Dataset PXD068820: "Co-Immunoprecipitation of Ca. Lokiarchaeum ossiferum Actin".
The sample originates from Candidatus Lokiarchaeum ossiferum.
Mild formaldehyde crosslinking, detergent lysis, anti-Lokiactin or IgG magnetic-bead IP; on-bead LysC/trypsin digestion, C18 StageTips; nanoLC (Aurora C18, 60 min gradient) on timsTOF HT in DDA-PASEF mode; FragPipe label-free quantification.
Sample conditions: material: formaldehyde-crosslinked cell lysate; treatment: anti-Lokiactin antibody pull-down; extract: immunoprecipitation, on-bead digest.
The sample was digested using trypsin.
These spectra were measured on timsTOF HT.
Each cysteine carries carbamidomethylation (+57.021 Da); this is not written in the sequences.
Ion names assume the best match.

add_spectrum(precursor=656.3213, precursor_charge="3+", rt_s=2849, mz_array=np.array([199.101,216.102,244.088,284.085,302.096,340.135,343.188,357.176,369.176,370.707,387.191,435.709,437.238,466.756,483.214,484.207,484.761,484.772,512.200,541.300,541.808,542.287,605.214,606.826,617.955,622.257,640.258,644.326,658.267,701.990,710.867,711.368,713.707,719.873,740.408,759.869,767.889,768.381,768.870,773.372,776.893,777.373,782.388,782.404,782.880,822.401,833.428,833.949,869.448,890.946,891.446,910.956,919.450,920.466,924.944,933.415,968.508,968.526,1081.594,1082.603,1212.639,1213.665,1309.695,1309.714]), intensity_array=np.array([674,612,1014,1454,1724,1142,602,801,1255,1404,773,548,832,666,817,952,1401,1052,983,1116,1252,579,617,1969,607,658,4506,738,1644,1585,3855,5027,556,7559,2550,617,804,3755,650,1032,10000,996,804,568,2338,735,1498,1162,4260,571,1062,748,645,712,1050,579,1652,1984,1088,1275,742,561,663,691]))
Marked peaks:
740.41 y6
370.71 y6++
869.45 y7 +E
968.51 y8 +V
484.76 y8++
1081.59 y9 +L
541.30 y9++
1212.64 y10 +M
606.83 y10++
1309.70 y11 +P
719.87 y12++ +E
776.89 y13++ +N
833.43 y14++ +L
890.95 y15++ +D
919.45 y16++ +G
302.10 b3 +EGD
658.27 b6 +LNE
710.87 y12-H2O++
711.37 y12-NH3++
767.89 y13-H2O++
768.38 y13-NH3++
910.96 y16-NH3++
284.09 b3-H2O
512.20 b5-NH3
640.26 b6-H2O
357.18 internal LNE
891.45 y15++ iso1
1082.60 y9 iso1
Leading candidate: EGDLNEPMLVEHDLSIR (0.99)
Modifications: none
Calculated monoisotopic mass: 1965.9466 Da
Mass error: -2.3 ppm
Backbone bonds with an ion: 11 of 16
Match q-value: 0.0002
Protein: 3-ketoacyl-CoA thiolase (NEF87_001314, A0ABY6HRC0)
Protein positions: 224-240
Organism: Candidatus Lokiarchaeum
Measured neutral mass: 1965.942 Da
Stretches of unproven order: H12-R17